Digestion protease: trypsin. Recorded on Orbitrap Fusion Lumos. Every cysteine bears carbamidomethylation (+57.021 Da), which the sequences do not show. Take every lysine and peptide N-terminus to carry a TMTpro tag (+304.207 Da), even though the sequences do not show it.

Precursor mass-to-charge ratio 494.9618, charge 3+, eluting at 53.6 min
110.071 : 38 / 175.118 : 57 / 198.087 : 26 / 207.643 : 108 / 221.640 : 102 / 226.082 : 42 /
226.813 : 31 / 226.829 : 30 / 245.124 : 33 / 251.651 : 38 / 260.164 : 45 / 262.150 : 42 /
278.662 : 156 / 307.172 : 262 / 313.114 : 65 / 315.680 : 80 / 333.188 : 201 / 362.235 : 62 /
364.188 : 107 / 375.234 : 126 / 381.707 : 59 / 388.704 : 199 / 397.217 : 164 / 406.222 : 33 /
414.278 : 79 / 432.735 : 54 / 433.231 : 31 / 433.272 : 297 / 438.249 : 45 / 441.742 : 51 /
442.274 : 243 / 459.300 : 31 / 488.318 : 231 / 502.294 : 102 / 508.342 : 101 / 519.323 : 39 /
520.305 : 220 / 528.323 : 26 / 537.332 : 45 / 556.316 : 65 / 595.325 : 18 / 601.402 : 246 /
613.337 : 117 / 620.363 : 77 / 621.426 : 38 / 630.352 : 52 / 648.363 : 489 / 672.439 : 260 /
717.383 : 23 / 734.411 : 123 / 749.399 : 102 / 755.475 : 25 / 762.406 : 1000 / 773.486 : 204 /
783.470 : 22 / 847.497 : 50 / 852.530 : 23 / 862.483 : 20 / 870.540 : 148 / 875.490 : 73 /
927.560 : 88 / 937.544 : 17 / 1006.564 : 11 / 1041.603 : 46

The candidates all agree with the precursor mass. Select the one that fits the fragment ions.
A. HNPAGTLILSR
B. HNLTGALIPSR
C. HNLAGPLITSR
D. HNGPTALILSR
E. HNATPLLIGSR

D, peptide HNGPTALILSR. Matching b and y ions: 12 for A, 8 for B, 8 for C, 18 for D and 9 for E.

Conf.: 99%
Ion assignments:
- b3^2, 307.172
- y6, 672.439
- y5, 601.402
- b1, 442.274
- y4, 488.318
- y7, 773.486
- b5-H2O^2, 397.217
- b2^2, 278.662
- y8, 870.540
- y3, 375.234
- b3, 613.337
- b1^2, 221.640
- y9, 927.560
- a1, 414.278
- b2, 556.316
- y1, 175.118
- b6-H2O^2, 432.735
- b6^2, 441.742
- y10, 1041.603
- y2, 262.150
- immonium H, 110.071
- y2-NH3, 245.124
- b5^2, 406.222
- b6-NH3^2, 433.231
- a2, 528.323
- y7-H2O, 755.475
- y8-H2O, 852.530
- b3-H2O, 595.325